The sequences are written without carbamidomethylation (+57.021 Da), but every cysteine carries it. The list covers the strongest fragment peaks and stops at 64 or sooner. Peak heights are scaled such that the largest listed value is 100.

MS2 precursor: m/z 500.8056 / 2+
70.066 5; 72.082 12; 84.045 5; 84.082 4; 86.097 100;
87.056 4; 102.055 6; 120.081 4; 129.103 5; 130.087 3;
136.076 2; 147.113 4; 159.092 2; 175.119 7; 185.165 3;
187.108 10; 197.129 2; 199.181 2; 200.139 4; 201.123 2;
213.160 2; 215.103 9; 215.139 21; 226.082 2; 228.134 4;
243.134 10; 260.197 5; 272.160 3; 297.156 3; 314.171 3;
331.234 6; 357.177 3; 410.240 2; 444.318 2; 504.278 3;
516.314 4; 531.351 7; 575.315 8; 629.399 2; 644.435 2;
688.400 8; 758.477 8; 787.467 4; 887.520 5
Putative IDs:
1. IENISIALK | firm
Monoisotopic mass: 999.5964 Da; Explained intensity: 69%; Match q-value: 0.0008
Annotated peaks:
86.097 → L/I immonium
215.139 → a2
243.134 → b2
758.477 → y7
531.351 → y5
331.234 → y3
102.055 → E immonium
887.520 → y8
84.045 → E-H2O immonium
260.197 → y2
129.103 → y1-H2O
147.113 → y1
228.134 → internal NI
87.056 → N immonium
84.082 → K-NH3 immonium
200.139 → internal NI-CO
272.160 → internal SIA
357.177 → b3
130.087 → y1-NH3
644.435 → y6
444.318 → y4
201.123 → internal IS

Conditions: The peptides result from digestion with trypsin. MS used: Q Exactive.